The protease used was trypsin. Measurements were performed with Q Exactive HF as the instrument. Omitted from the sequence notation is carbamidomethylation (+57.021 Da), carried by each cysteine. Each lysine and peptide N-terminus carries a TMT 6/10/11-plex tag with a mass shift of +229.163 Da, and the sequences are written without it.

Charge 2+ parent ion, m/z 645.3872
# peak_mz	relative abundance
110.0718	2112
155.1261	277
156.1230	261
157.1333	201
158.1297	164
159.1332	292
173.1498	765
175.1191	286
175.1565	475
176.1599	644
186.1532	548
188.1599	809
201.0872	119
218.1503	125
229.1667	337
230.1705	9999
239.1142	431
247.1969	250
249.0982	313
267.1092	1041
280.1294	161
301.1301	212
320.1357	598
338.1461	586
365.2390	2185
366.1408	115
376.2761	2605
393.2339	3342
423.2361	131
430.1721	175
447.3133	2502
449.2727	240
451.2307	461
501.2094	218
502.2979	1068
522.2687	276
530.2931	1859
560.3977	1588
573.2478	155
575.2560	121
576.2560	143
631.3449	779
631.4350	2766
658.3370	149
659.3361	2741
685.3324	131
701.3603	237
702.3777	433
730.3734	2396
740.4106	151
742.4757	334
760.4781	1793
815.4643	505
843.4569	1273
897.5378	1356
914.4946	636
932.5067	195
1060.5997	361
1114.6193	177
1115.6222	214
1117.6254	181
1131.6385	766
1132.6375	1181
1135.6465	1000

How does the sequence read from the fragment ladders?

The 2+ precursor ion, m/z 645.3872, has neutral mass 1288.760 Da.

Beginning at water plus a proton (19.018), read the y ions from the C-terminus:
y1 376.2761: +357.2583 = K(+229.16)
y2 447.3133: +71.0372 = A
y3 560.3977: +113.0844 = L/I
y4 631.4350: +71.0373 = A
y5 760.4781: +129.0431 = E
y6 897.5378: +137.0597 = H
What remains between the final y ion and the whole peptide (MH+)? 392.23 = Y with the terminal +229.16

With a proton (1.007) as the starting point, the b ladder from the N-terminus reads:
b1 393.2339: +392.2266 = Y with the terminal +229.16
b2 530.2931: +137.0592 = H
b3 659.3361: +129.0430 = E
b4 730.3734: +71.0373 = A
b5 843.4569: +113.0835 = L/I
b6 914.4946: +71.0377 = A
Whole peptide (MH+, less water) minus the last b ion: 357.26 = K(+229.16)

With a calculated mass of 1288.755 Da, YHEALAK is the matched peptide. The masses do not tell L from I, so that choice is not read from the ladders.

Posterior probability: 99%
Identified fragments:
- y1, 376.2761
- y2, 447.3133
- y3, 560.3977
- y4, 631.4350
- y5, 760.4781
- y6, 897.5378
- y6++, 449.2727
- b1, 393.2339
- b2, 530.2931
- b3, 659.3361
- b4, 730.3734
- b5, 843.4569
- b6, 914.4946
- a1, 365.2390
- a2, 502.2979
- a3, 631.3449
- a4, 702.3777
- a5, 815.4643
- internal EA, 201.0872
- internal HE-CO, 239.1142
- internal HE-H2O, 249.0982
- internal HE, 267.1092
- internal HEA-H2O, 320.1357
- internal HEA, 338.1461
- internal HEAL, 451.2307
- imm(H), 110.0718
- whole tag, 230.1705